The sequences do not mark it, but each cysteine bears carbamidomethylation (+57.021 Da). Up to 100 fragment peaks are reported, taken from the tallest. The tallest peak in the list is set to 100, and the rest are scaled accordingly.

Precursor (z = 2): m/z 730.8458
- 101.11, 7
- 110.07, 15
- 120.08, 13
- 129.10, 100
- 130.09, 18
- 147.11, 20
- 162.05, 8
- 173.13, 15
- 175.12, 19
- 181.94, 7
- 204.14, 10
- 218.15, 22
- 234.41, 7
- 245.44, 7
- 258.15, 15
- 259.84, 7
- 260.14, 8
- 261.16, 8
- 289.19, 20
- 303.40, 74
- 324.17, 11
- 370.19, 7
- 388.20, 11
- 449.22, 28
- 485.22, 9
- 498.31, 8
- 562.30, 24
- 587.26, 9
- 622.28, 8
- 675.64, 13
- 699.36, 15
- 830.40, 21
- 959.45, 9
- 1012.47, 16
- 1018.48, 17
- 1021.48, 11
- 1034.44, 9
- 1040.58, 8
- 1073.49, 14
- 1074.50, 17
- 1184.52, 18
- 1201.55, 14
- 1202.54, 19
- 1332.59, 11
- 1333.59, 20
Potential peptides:
#1 KMQNEMHLCAAK | secure
Chemical formula: C59H101N19O18S3 | Monoisotopic mass: 1459.6734 Da | Precursor error: +2.5 ppm | Matched intensity: 59% | Bond coverage: 11 of 11 | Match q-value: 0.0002 | Source protein: GEO08987p1 (Dmel\CG5323, Q7JVK8) | Position in protein: 27-38 | Protein's organism: Drosophila melanogaster | Residues the ladder does not order: none
Peak identities: 101.11 is a1; 110.07 is imm(H); 129.10 is y1-18; 130.09 is y1-17; 147.11 is y1; 218.15 is y2; 260.14 is b2; 289.19 is y3; 370.19 is b3-18; 388.20 is b3; 449.22 is y4; 485.22 is b4-17; 562.30 is y5; 699.36 is y6; 830.40 is y7; 959.45 is y8; 1012.47 is b8; 1073.49 is y9; 1074.50 is y9 isotope; 1184.52 is y10-17; 1201.55 is y10; 1202.54 is y10 isotope; 1332.59 is y11

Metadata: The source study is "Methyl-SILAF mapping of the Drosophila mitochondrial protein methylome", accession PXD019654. This one is from Drosophila melanogaster. Cleavage enzyme: trypsin. Acquired with HCD fragmentation.